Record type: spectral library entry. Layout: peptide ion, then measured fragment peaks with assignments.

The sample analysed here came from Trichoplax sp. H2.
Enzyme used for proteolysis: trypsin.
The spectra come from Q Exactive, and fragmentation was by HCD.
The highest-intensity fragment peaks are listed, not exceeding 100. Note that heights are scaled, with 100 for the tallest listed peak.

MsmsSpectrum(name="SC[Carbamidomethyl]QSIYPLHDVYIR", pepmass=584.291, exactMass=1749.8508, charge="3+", msms=[(126.055,6),(129.102,9),(130.086,7),(131.081,12),(133.043,5,"Imm-C(cam)"),(136.076,100,"Imm-Y"),(147.112,7),(155.118,3),(157.060,5),(157.134,5),(171.076,7),(173.128,27,"internal SI-CO"),(175.119,16,"y(1)"),(178.064,6),(180.077,2),(181.060,3),(183.149,13,"internal PL-CO"),(185.164,2),(188.102,2,"internal QS-CO"),(189.087,5),(196.006,8),(198.087,11,"internal QS-H2O"),(199.071,7),(201.123,17,"internal SI"),(211.144,2,"internal PL"),(213.032,28),(216.097,12,"internal QS"),(217.081,2),(220.074,16,"a(2)"),(223.108,2),(227.102,2),(233.128,2,"internal YP-CO"),(248.069,50,"b(2)"),(249.159,11,"internal IY-CO"),(251.103,2),(261.123,6,"internal YP"),(265.098,4),(268.164,3),(277.154,6,"internal IY"),(288.203,2,"y(2)"),(289.096,6,"internal C[Carbamidomethyl]Q"),(292.165,2),(293.162,2),(294.144,2),(298.140,2),(310.175,15),(311.173,17,"internal QSI-H2O"),(329.182,12,"internal QSI"),(348.201,5,"internal PLH"),(362.134,2),(364.185,6,"internal SIY"),(374.207,2,"internal IYP"),(376.129,6,"b(3)"),(401.713,44,"y(6)²⁺"),(422.241,2),(423.259,2),(431.153,2),(445.148,5,"b(4)-H2O"),(446.238,3),(451.265,5,"y(3)"),(458.256,6,"y(7)²⁺"),(463.163,2,"b(4)"),(463.750,2),(474.236,4),(475.221,2),(495.932,2),(497.772,2,"y(8)-H2O²⁺"),(506.782,57,"y(8)²⁺"),(537.267,2),(549.605,4),(550.334,18,"y(4)"),(579.311,2,"y(9)-H2O²⁺"),(586.322,5),(587.328,7),(588.314,33,"y(9)²⁺"),(630.312,3),(644.857,5,"y(10)²⁺"),(645.349,2),(650.353,4),(665.362,30,"y(5)"),(688.376,8,"y(11)²⁺"),(699.402,2),(700.406,3),(725.356,2),(743.392,12,"y(12)-H2O²⁺"),(743.891,12,"y(12)-NH3²⁺"),(752.400,2,"y(12)²⁺"),(781.382,2),(787.437,8),(802.418,32,"y(6)"),(838.211,2),(852.424,6),(915.501,13,"y(7)"),(950.503,2),(967.457,7),(1012.555,68,"y(8)"),(1014.548,4),(1054.490,2),(1175.615,11,"y(9)"),(1288.718,2)])
ID confidence: confident

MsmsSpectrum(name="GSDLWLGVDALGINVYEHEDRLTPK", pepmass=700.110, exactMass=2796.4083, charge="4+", msms=[(197.164,4),(200.142,10),(201.122,16,"internal DL-CO"),(215.102,6,"internal VD"),(219.079,9),(225.158,5),(226.153,8,"y(2)-H2O"),(228.134,4,"internal IN"),(229.117,7,"internal DL"),(242.076,62,"b(3)-H2O"),(244.164,50,"y(2)"),(247.073,5),(255.148,26),(260.086,52,"b(3)"),(263.069,5),(270.145,4),(270.178,5,"internal LGV"),(272.124,26,"internal GVD"),(272.174,56,"internal LW-CO"),(283.143,4),(285.154,9,"internal GIN"),(286.137,8,"internal VDA"),(298.139,4),(300.171,32,"internal LW"),(312.169,4),(315.165,8),(322.186,15),(327.163,5),(328.147,7),(340.164,4),(343.159,20,"internal GVDA"),(345.175,32,"a(4)"),(345.213,6,"y(3)"),(355.161,5,"b(4)-H2O"),(357.176,19,"internal DALG"),(360.157,4),(373.169,25,"b(4)"),(384.222,5,"internal GINV"),(385.207,10,"internal LGVD"),(401.142,6),(410.240,5),(411.223,10),(413.246,4),(415.195,11,"internal DLW"),(428.251,11),(456.247,11),(470.262,6),(486.234,5),(498.265,6,"y(8)²⁺"),(513.246,9),(514.227,11),(531.251,14,"a(5)"),(533.292,7),(541.239,9,"b(5)-H2O"),(554.258,6),(559.248,26,"b(5)"),(571.282,4),(614.395,13,"y(5)"),(626.333,4),(627.309,5),(644.320,18,"y(10)²⁺"),(645.332,4),(646.375,7),(648.306,10),(654.320,7,"b(6)-H2O"),(672.332,12,"b(6)"),(693.851,9,"y(11)²⁺"),(705.348,6),(714.342,6),(714.853,4),(742.359,5,"y(12)-NH3²⁺"),(750.872,27,"y(12)²⁺"),(807.413,14,"y(13)²⁺"),(826.918,8,"y(14)-H2O²⁺"),(827.416,14,"y(14)-NH3²⁺"),(835.924,100,"y(14)²⁺"),(858.467,6,"y(7)"),(863.920,5),(876.466,7),(883.465,5,"y(15)-H2O²⁺"),(890.444,4),(892.465,42,"y(15)²⁺"),(919.479,5,"y(16)-NH3²⁺"),(927.985,31,"y(16)²⁺"),(942.451,6),(964.462,5),(976.488,5,"y(17)-H2O²⁺"),(976.986,7,"y(17)-NH3²⁺"),(985.497,49,"y(17)²⁺"),(995.524,14,"y(8)"),(996.509,9),(1023.529,7),(1035.032,7,"y(18)²⁺"),(1054.541,5,"y(19)-H2O²⁺"),(1063.543,54,"y(19)²⁺"),(1120.084,11,"y(20)²⁺"),(1124.562,6,"y(9)"),(1287.627,15,"y(10)"),(1427.676,6),(1500.720,7)])
ID confidence: confident

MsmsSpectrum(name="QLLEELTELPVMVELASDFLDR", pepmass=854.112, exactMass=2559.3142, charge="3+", msms=[(197.128,34,"internal PV"),(203.120,16),(214.152,15,"a(2)"),(229.117,21,"internal VE"),(243.133,14,"internal LE"),(290.147,15,"y(2)"),(328.168,29,"internal PVM"),(360.155,13),(372.175,13,"internal LEE"),(403.227,17,"y(3)"),(550.297,67,"y(4)"),(556.276,19,"internal PVMVE"),(633.347,19),(660.386,25),(662.303,14),(665.331,22,"y(5)"),(752.357,100,"y(6)"),(823.394,86,"y(7)"),(936.477,72,"y(8)"),(956.489,65,"b(8)"),(1065.518,73,"y(9)"),(1069.582,62,"b(9)"),(1071.516,20),(1295.639,17,"y(11)"),(1296.648,19,"y(11) 13C")])
ID confidence: confident